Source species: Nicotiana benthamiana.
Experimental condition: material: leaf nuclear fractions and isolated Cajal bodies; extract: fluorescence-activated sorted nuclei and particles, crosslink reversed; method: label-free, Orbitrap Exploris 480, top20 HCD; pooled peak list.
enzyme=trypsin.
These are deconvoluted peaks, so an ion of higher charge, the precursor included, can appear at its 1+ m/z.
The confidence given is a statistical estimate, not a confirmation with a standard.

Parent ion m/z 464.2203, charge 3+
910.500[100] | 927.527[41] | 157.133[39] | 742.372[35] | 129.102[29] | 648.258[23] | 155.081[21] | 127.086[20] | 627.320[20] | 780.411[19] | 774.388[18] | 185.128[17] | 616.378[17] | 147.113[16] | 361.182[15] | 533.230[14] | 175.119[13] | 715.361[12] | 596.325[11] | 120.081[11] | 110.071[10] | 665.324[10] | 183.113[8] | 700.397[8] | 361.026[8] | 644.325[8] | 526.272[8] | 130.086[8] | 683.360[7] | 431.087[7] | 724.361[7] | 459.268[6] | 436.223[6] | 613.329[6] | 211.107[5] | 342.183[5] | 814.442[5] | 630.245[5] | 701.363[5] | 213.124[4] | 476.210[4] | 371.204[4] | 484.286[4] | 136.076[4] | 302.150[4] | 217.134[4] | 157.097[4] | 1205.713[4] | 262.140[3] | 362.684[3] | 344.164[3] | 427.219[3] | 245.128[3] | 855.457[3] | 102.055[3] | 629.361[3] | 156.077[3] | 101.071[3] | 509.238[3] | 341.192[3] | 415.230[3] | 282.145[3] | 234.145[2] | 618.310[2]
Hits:
1. LKDETGVDGDGER	0.90
Mods: none
Molecular formula: C55H91N17O25
Mass error: +1.3 ppm
Explained intensity: 12%
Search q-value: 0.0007
From protein: RNA helicase (LOC107814777, A0A1S4C3M1)
Observed mass: 1389.639 Da
Order not shown by the fragments: L1-G6, G11-E12
Fragment assignments: [(102.055, "imm. E"), (175.119, "y1"), (361.182, "y3"), (476.210, "y4"), (533.230, "y5"), (630.245, "y6-H2O"), (644.325, "b6"), (648.258, "y6")]